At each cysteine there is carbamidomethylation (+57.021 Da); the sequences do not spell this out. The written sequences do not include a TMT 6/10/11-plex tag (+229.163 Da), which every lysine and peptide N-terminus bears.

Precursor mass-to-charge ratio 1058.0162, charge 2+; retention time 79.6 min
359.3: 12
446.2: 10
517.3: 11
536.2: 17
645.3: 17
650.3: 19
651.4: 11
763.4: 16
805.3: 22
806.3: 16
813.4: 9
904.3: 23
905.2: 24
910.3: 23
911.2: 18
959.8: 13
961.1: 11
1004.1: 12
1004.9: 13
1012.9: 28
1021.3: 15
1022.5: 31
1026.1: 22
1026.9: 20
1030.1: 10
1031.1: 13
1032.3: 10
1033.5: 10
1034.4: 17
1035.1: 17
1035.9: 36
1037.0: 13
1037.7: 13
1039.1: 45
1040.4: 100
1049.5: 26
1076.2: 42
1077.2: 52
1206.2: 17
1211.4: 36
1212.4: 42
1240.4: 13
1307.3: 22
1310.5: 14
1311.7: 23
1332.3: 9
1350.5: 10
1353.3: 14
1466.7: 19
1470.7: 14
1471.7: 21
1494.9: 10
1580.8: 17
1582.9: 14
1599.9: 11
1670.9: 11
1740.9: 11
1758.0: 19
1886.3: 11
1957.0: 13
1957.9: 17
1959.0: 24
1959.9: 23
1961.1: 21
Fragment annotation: y2 +CK (536.2); y3 +N (650.3); y4 +L (763.4); y5 +F (910.3); y6 +E (1039.1); y8 +GD (1211.4); y9 +V (1310.5); y10 +C (1470.7); b2 +ES (446.2); b3 +A (517.3); b4 +Q (645.3); b5 +C (805.3); b6 +V (904.3); b7 +G (961.1); b8 +D (1076.2); y6-H2O (1021.3); b1 or y1-NH3 (359.3)
Rank 1: ESAQCVGDEFLNCK, 99%
Molecular formula: C83[13C]8H145N21[15N]2O30S2
Share of listed intensity explained: 27%
Bonds covered: 11 of 13
Source protein: Sorting nexin-8 (SNX8, Q9Y5X2)
Measured neutral mass: 2114.018 Da

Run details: This one is from Homo sapiens. Sample details: run type: fraction series; material: hiPSC-derived pancreatic endocrine cells and adult pancreatic islets (mixed in TMT pool); extract: basic pH reversed-phase peptide fraction. Protein cleavage by trypsin. The mass spectrometer used was Orbitrap Fusion, with CID as the fragmentation method. Expect fragment mass errors of up to 0.5 m/z.